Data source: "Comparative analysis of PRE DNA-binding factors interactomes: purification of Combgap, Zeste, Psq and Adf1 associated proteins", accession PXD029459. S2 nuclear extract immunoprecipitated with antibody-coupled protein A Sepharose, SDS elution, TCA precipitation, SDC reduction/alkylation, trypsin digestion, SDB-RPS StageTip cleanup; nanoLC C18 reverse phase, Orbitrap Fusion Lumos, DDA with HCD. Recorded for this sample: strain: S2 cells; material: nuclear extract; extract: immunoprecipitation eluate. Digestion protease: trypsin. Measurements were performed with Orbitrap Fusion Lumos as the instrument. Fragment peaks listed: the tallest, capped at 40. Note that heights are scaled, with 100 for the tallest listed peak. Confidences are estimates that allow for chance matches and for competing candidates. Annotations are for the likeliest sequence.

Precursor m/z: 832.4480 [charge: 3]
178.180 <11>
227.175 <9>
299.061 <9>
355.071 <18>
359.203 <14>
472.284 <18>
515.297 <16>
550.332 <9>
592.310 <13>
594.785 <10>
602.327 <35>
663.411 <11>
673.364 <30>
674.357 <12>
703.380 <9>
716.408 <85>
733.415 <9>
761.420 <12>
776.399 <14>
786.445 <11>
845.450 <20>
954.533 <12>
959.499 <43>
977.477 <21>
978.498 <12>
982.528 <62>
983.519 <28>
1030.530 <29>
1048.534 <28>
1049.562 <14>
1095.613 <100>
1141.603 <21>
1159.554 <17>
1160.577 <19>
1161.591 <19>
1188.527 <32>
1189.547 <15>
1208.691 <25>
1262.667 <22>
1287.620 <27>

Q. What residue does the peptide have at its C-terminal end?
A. It is arginine (R).

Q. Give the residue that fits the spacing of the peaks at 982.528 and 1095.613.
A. Difference 113.085, in line with leucine or isoleucine (L/I) (residue mass 113.084).

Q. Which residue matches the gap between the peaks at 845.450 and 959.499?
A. For a gap of 114.049, the match is asparagine (N), with residue mass 114.043.

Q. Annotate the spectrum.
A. 227.18 (internal-II), 472.28 (y4), 550.33 (b5), 602.33 (y5-17), 663.41 (b6), 716.41 (y6), 733.42 (b13^2+), 845.45 (y7), 954.53 (a9), 959.50 (y8), 982.53 (b9), 1030.53 (y9), 1095.61 (b10), 1159.55 (y10), 1208.69 (b11), 1287.62 (y11)

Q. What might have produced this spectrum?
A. {"VLTHVIDGFIIQEANEPFPVTR": "confident, 99%"}

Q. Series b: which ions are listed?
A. b5, b6, b9, b10, b11 and b13.

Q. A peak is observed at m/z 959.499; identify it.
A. The peak at m/z 959.499 belongs to y8, i.e. the last 8 residues (NEPFPVTR), charge 1+.